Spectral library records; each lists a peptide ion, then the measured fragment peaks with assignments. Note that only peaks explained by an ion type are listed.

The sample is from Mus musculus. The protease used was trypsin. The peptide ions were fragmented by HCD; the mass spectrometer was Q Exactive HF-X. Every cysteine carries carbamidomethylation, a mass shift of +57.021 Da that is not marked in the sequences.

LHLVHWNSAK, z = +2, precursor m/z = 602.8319
<pre>
110.072/28 H immonium
129.102/34 y1-H2O
130.087/10 y1-NH3
147.113/22 y1
218.150/6 y2
223.156/25 a2
251.150/100 b2
305.182/7 y3
350.219/8 int(HLV)
364.234/44 b3
419.225/10 y4
463.303/6 b4
494.260/6 b8(2+)
546.291/42 y9(2+)
594.315/6 parent-NH3(2+)
605.304/18 y5
742.364/27 y6
841.432/33 y7
954.517/50 y8
</pre>
Estimated probability: 0.99

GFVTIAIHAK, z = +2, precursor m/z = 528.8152
<pre>
110.072/27 H immonium
120.081/19 F immonium
129.102/100 y1-H2O
130.087/15 y1-NH3
147.113/27 y1
177.102/25 a2
201.123/70 y2-NH3
205.098/21 b2
218.151/8 y2
304.165/6 b3
355.208/10 y3
539.332/13 y5
652.415/11 y6
753.464/22 y7
</pre>
Estimated probability: 0.99